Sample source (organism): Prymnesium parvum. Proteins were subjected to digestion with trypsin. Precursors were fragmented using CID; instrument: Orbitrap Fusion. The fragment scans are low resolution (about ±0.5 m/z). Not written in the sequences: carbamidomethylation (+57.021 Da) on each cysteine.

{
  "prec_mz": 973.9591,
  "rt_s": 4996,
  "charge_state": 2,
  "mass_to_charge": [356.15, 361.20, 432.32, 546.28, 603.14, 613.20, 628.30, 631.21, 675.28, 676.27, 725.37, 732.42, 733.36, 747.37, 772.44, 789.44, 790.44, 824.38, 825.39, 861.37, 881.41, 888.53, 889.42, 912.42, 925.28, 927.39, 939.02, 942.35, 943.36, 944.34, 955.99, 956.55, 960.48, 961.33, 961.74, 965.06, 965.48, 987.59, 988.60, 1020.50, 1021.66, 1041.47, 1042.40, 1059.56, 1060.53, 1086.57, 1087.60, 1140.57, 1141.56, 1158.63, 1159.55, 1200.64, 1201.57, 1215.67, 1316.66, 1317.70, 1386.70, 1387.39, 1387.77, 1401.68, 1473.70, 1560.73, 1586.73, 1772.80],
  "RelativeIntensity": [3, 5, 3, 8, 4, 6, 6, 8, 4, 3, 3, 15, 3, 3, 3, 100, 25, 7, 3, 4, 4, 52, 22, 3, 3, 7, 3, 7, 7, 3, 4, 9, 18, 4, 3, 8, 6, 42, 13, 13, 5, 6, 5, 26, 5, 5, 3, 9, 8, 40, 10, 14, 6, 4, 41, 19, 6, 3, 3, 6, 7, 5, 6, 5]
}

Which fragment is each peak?
y2 at 361.20; y3 at 432.32; y4 at 546.28; y5 at 675.28; y6 at 732.42; y7 at 789.44; y8 at 888.53; y9 at 987.59; y10 at 1086.57; y11 at 1200.64; y13 at 1386.70; y14 at 1473.70; y15 at 1560.73; y16++ at 824.38; b8 at 747.37; b9 at 861.37; b10 at 960.48; b11 at 1059.56; b12 at 1158.63; b13 at 1215.67; b15 at 1401.68; b17 at 1586.73; b18 at 1772.80; y7-NH3 at 772.44; b11-H2O at 1041.47; b12-H2O at 1140.57; parent-H2O++ at 965.06; y6 M+1 at 733.36; y7 M+1 at 790.44; y8 M+1 at 889.42; b10 M+1 at 961.33; y9 M+1 at 988.60; b11 M+1 at 1060.53; y10 M+1 at 1087.60; b12 M+1 at 1159.55; y11 M+1 at 1201.57

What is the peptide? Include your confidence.
- ADLSSSGENVVVGGENAWR (99%)

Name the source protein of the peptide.
Uncharacterized protein (AB1Y20_007039, A0AB34J015), residues 111 to 129.

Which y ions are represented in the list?
y2, y3, y4, y5, y6, y7, y8, y9, y10, y11, y13, y14, y15 and y16.

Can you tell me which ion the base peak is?
m/z 789.44 is assigned as y7, that is, the last 7 residues (GGENAWR), charge 1+.